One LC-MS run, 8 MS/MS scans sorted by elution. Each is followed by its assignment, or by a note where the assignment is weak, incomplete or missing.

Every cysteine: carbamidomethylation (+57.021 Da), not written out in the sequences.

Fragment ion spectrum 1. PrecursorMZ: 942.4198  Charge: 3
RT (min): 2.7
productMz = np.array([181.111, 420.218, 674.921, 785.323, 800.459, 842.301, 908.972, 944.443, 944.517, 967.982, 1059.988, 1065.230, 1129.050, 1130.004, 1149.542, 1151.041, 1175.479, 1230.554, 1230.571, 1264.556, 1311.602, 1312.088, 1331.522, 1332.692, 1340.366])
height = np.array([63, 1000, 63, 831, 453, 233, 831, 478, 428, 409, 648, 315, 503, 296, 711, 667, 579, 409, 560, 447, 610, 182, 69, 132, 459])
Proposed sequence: unidentified
Measured neutral mass: 2824.238 Da

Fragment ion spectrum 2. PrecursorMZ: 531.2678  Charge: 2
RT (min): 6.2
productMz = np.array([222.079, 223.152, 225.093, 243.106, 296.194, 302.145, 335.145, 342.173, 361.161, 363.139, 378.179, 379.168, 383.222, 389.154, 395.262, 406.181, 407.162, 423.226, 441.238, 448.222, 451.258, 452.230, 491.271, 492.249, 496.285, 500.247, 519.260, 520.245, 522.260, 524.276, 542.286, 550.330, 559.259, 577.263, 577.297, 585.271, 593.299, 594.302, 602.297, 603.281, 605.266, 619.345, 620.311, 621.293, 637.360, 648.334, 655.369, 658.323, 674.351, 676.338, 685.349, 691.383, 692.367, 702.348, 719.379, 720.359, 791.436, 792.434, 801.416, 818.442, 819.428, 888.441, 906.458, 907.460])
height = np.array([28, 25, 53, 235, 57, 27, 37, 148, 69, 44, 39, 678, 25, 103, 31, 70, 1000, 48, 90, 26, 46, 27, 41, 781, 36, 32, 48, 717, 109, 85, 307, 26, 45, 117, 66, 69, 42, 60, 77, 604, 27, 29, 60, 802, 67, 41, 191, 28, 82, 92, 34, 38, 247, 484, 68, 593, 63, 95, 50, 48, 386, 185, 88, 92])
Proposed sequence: not identified
Measured neutral mass: 1060.521 Da

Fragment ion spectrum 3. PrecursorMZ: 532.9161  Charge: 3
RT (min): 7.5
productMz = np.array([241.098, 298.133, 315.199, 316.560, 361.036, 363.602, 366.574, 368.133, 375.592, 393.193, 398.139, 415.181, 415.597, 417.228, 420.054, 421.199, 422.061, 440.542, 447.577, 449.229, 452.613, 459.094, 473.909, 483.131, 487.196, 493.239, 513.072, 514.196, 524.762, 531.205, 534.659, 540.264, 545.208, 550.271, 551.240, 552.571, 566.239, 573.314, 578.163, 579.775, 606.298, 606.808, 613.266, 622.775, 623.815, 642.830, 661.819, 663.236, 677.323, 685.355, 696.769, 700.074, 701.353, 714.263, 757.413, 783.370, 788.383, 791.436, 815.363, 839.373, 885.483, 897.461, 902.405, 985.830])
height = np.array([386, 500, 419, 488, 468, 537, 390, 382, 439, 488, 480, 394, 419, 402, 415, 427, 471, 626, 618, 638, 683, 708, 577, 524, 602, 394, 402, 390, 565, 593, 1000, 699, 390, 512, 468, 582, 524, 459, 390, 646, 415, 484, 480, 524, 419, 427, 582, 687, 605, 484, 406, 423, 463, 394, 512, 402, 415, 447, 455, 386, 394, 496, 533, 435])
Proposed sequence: CPGAAGVLGHHTEYK
How sure: favoured
Other contenders: none in contention
Measured neutral mass: 1595.726 Da
Peak assignments: 540.26 (y4), 677.32 (y5), 579.78 (b12(2+)), 661.82 (y13-17(2+)), 368.13 (b4-18)

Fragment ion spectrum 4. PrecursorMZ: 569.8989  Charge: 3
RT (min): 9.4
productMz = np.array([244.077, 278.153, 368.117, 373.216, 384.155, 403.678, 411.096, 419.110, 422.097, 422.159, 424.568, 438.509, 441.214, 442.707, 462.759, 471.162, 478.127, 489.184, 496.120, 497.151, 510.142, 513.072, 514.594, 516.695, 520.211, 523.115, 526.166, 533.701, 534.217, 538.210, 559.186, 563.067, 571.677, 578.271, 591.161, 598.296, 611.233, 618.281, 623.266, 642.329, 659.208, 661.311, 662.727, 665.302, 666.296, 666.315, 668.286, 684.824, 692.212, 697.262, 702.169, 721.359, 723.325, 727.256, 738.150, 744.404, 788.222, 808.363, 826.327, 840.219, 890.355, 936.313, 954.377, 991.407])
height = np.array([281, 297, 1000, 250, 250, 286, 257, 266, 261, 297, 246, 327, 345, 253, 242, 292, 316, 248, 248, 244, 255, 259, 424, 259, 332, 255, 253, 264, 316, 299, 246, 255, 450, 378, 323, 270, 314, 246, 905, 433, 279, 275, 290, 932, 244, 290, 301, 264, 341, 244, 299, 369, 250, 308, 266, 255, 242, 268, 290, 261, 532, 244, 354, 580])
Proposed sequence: GVVHDDMECSHYMK
How sure: probable
Other contenders: none in contention
Measured neutral mass: 1706.675 Da
Peak assignments: 278.15 (y2), 441.21 (y3), 578.27 (y4), 665.30 (y5), 954.38 (y7), 623.27 (b6)

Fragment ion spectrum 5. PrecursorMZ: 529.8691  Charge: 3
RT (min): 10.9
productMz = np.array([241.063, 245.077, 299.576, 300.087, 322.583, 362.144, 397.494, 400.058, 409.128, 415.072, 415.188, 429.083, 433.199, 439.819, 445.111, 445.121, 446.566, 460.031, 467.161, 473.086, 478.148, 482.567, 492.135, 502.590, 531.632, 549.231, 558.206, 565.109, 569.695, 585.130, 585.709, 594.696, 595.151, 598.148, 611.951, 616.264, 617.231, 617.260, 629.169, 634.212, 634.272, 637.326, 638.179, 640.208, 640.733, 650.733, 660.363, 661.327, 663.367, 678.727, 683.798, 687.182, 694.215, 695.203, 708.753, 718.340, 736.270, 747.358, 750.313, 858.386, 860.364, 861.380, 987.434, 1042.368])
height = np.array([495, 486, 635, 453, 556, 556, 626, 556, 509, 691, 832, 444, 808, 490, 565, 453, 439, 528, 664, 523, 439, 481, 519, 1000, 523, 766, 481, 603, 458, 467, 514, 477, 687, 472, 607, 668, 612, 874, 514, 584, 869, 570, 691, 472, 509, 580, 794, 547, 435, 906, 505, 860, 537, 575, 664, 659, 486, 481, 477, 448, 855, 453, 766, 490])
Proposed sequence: no reliable match
Measured neutral mass: 1586.585 Da

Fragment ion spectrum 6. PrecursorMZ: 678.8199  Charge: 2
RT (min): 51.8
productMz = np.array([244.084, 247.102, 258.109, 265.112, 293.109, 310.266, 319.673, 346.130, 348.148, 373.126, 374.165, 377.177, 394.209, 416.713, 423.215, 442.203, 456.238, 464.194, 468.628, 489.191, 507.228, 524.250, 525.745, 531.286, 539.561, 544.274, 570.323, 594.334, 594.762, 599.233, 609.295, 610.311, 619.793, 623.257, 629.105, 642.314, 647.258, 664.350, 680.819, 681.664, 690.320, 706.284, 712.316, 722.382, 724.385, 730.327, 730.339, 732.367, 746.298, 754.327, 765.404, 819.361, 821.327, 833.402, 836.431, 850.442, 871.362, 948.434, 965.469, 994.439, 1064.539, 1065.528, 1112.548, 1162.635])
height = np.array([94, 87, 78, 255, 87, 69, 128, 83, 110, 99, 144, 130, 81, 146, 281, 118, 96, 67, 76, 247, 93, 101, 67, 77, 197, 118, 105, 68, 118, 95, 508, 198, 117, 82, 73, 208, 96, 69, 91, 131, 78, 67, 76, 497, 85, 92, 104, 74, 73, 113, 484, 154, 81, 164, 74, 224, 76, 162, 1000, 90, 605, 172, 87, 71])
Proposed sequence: EYVDQLWFEK
How sure: secure
Other contenders: none in contention
Measured neutral mass: 1355.625 Da
Peak assignments: 423.22 (y3), 609.30 (y4), 722.38 (y5), 850.44 (y6), 965.47 (y7), 1064.54 (y8), 293.11 (b2), 833.40 (y6-17), 416.71 (y6-18(2+)), 948.43 (y7-17), 524.25 (y8-17(2+)), 374.17 (b3-18), 489.19 (b4-18), 730.34 (b6-18), 265.11 (a2)

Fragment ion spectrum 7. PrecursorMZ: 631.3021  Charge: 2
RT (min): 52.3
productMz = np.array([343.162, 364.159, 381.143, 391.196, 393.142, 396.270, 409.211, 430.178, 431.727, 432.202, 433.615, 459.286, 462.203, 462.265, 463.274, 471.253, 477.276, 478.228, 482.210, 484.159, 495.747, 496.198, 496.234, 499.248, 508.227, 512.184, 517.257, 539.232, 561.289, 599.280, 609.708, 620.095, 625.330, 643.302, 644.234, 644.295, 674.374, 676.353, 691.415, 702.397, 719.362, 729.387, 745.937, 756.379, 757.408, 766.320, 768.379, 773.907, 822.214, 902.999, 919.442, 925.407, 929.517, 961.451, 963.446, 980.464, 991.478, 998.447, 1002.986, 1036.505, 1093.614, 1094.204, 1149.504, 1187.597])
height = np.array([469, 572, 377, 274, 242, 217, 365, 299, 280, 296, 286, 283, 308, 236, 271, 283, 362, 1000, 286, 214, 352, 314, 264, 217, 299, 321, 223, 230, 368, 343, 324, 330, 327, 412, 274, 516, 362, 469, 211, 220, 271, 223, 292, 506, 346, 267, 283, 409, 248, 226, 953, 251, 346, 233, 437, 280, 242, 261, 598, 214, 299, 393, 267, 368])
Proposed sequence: LNDYIFSFDK
How sure: favoured
Other contenders: none in contention
Measured neutral mass: 1260.590 Da
Peak assignments: 409.21 (y3), 496.23 (y4), 643.30 (y5), 756.38 (y6), 919.44 (y7), 343.16 (b3), 391.20 (y3-18), 478.23 (y4-18)

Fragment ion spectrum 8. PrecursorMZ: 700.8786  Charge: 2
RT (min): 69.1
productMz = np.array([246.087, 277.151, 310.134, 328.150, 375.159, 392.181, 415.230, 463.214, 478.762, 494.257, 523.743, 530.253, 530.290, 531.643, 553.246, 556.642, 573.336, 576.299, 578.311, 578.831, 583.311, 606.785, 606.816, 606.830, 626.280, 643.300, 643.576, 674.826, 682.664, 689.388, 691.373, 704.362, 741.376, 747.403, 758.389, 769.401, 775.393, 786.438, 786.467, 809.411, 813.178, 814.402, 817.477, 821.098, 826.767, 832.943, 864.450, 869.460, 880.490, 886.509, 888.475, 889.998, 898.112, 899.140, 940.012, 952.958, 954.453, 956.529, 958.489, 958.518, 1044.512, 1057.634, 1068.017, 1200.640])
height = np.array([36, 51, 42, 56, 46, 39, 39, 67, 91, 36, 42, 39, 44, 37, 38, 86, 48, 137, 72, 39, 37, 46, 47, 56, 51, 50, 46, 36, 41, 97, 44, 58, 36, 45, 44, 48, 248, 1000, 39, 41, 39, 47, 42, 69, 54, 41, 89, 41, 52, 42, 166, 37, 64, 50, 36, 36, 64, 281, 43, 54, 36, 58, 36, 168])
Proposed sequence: unknown
Measured neutral mass: 1399.743 Da

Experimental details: Experimental condition: organism: Macaca fascicularis; material: sperm. Protease used: trypsin. Instrument: timsTOF Pro.